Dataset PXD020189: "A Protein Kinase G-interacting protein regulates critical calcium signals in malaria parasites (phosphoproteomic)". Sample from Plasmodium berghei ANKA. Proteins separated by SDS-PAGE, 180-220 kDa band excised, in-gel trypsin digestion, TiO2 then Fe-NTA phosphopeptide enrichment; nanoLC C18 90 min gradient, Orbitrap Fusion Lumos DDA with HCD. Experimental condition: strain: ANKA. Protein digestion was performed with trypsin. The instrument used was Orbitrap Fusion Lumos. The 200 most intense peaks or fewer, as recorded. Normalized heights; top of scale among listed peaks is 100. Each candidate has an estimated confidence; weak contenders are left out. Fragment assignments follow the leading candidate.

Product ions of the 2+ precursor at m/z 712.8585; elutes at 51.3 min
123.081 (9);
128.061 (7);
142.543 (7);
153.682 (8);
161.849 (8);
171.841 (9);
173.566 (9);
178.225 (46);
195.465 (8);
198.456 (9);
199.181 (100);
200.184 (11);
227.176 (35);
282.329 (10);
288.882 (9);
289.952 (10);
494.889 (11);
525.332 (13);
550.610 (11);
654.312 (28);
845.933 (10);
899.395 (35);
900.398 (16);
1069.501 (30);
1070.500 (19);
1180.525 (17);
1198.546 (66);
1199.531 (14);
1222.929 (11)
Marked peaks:
ion	m/z
y_5	654.312
y_7 +NM	899.395
y_9 +GI	1069.501
y_10 +E	1198.546
b_2 +II	227.176
y_10-H2O	1180.525
a_2	199.181
a_2 iso1	200.184
y_7 iso1	900.398
y_9 iso1	1070.500
Proposed peptides: {"IIEGINMSYEQK": 0.90}
Formula: C62H101N15O21S
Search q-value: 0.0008
Species: Plasmodium berghei
Precursor neutral mass: 1423.702 Da